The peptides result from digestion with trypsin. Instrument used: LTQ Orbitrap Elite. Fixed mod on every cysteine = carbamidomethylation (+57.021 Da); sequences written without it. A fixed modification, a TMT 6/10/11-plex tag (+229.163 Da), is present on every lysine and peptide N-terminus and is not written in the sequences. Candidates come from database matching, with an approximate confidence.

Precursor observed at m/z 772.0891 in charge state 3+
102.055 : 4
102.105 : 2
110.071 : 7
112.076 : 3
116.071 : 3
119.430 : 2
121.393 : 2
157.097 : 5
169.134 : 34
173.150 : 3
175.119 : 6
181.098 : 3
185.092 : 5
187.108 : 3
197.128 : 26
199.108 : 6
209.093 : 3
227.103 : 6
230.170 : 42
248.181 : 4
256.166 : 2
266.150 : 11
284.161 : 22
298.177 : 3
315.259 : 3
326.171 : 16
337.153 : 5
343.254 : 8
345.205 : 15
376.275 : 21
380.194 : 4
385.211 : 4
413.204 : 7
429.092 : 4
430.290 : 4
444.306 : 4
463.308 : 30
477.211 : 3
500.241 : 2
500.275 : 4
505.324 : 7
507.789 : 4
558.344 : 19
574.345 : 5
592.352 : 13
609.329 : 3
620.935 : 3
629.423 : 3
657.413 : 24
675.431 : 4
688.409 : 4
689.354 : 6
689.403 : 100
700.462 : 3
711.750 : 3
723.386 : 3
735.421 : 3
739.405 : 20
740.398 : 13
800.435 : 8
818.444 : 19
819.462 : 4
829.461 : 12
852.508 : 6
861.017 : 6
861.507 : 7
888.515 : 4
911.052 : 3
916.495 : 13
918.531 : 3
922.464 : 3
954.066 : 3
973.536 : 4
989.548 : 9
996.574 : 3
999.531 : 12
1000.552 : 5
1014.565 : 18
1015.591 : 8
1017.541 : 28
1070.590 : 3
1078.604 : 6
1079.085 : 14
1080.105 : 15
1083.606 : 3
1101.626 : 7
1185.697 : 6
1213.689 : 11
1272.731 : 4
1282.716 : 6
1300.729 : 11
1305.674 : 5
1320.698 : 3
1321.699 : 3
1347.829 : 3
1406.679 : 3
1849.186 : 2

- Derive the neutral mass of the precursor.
  Take the m/z, subtract 1.00728, multiply what remains by 3, and you get 2313.245 Da.

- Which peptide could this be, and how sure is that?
  1. LSQVN[Deamidated]GSTPVSPVEPESK, probability 0.95

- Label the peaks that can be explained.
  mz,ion
376.275,y1
463.308,y2
592.352,y3
689.403,y4
345.205,y4^2
818.444,y5
1014.565,y7
507.789,y7^2
343.254,b1
430.290,b2
558.344,b3
657.413,b4
829.461,b6
916.495,b7
1017.541,b8
574.345,y3-H2O
800.435,y5-H2O
999.531,b8-H2O
315.259,a1
989.548,a8
157.097,internal SP-CO
169.134,internal PV-CO
181.098,internal TP-H2O
185.092,internal SP
187.108,internal VS
197.128,internal PV
199.108,internal TP
209.093,internal EP-H2O
227.103,internal EP
266.150,internal PVS-H2O
284.161,internal PVS
298.177,internal TPV
326.171,internal PVE
385.211,internal STPV
413.204,internal SPVE
102.055,immonium E
230.170,intact tag

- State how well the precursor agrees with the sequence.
  The deviation from the calculated m/z of 772.0896 is -0.6 ppm.

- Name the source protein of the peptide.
  Myb-binding protein 1A (Mybbp1a, O35821), residues 1273 to 1290.